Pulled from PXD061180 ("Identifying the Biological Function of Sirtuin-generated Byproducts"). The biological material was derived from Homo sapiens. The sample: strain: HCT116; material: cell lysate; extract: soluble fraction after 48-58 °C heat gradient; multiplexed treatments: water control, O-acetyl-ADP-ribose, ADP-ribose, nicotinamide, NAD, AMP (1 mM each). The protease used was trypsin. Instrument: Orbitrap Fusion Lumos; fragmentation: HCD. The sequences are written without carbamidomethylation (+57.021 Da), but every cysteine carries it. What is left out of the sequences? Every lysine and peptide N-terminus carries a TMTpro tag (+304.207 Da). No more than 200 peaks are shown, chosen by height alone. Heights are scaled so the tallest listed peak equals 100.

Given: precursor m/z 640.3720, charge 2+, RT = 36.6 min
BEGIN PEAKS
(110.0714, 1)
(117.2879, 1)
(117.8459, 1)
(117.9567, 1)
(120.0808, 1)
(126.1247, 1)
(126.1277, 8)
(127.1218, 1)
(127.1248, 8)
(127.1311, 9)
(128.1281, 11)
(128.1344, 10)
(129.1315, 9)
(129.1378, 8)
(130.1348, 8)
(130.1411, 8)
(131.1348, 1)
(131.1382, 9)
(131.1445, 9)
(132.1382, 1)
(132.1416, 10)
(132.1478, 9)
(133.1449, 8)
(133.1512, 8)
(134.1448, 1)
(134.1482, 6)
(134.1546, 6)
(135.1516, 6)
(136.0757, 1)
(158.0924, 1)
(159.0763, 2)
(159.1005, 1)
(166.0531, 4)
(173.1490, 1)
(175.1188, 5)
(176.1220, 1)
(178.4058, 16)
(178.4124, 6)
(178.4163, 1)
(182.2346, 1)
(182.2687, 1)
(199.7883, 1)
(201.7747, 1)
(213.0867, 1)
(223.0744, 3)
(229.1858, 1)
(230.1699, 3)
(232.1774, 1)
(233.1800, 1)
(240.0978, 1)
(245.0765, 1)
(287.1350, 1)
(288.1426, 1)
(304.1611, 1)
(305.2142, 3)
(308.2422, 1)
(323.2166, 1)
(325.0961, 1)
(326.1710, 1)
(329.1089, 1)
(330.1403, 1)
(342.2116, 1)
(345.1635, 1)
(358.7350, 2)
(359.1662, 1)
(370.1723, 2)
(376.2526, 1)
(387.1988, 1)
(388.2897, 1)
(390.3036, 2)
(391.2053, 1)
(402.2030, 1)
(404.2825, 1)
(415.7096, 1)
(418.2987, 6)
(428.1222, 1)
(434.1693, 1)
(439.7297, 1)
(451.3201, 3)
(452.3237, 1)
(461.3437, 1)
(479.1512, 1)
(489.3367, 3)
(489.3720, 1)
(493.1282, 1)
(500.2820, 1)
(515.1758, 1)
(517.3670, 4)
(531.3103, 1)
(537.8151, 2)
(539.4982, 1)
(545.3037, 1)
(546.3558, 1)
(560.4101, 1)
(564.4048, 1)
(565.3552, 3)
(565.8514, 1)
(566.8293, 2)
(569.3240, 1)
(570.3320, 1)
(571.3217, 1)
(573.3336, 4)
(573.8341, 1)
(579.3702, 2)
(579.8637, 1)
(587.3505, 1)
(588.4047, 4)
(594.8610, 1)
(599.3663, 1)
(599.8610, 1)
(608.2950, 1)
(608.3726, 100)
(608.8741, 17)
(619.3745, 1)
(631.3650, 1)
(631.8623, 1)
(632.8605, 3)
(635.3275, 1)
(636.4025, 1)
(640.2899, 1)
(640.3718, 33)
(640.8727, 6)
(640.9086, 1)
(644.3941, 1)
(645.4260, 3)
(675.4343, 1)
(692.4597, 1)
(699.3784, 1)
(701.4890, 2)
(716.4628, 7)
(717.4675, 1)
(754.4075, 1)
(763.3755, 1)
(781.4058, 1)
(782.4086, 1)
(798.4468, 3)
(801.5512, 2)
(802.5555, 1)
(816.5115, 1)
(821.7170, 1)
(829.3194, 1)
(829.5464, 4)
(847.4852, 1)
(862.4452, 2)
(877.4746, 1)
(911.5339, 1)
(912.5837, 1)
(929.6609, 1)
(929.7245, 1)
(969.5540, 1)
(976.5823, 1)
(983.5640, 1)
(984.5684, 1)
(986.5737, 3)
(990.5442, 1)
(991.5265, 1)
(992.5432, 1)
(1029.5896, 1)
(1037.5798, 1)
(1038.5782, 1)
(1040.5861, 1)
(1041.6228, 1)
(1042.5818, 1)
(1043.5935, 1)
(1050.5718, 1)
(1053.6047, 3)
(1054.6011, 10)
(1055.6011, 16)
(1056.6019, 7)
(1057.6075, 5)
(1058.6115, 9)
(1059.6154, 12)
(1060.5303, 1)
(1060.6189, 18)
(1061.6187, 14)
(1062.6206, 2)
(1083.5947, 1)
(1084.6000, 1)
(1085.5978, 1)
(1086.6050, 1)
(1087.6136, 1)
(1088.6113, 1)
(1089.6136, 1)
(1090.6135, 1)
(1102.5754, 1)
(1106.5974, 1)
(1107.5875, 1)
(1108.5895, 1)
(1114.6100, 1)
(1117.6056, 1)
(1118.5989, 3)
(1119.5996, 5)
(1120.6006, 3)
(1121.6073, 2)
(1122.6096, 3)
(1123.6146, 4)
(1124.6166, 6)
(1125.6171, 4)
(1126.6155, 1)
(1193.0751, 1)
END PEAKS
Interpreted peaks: 175.1188 -> y1, 304.1611 -> y2, 763.3755 -> y6, 862.4452 -> y7, 418.2987 -> b1, 517.3670 -> b2, 645.4260 -> b3, 716.4628 -> b4, 829.5464 -> b5, 976.5823 -> b6, 158.0924 -> y1-NH3, 287.1350 -> y2-NH3, 387.1988 -> y3-CH4SO, 434.1693 -> y3-NH3, 500.2820 -> y4-CH4SO, 571.3217 -> y5-CH4SO, 699.3784 -> y6-CH4SO, 798.4468 -> y7-CH4SO, 912.5837 -> b6-CH4SO, 1041.6228 -> b7-CH4SO, 1087.6136 -> b7-H2O, 390.3036 -> a1, 489.3720 -> a2, 801.5512 -> a5, 608.3726 -> parent-CH4SO++, 631.3650 -> parent-H2O++, 640.3718 -> parent++, 305.2142 -> cleaved tag, 126.1247 -> reporter ion, 126.1277 -> reporter ion, 127.1218 -> reporter ion, 127.1248 -> reporter ion, 127.1311 -> reporter ion, 128.1281 -> reporter ion, 128.1344 -> reporter ion, 129.1315 -> reporter ion, 129.1378 -> reporter ion, 130.1348 -> reporter ion, 130.1411 -> reporter ion, 131.1348 -> reporter ion, 131.1382 -> reporter ion, 131.1445 -> reporter ion, 132.1382 -> reporter ion, 132.1416 -> reporter ion, 132.1478 -> reporter ion, 133.1449 -> reporter ion, 133.1512 -> reporter ion, 134.1448 -> reporter ion, 134.1482 -> reporter ion, 134.1546 -> reporter ion, 135.1516 -> reporter ion, 176.1220 -> y1 13C, 608.8741 -> parent-CH4SO++ 13C, 631.8623 -> parent-H2O++ 13C, 640.8727 -> parent++ 13C, 717.4675 -> b4 13C, 802.5555 -> a5 13C, 1088.6113 -> b7-H2O 13C, 1089.6136 -> b7-H2O 13C2, 1090.6135 -> b7-H2O 13C3
Best match: LVQALM(ox)ER
Probability correct: 0.90
PTMs: oxidation on M6
Backbone bonds with an ion: 7 of 7
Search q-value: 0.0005
Organism: Homo sapiens
Neutral mass: 1278.729 Da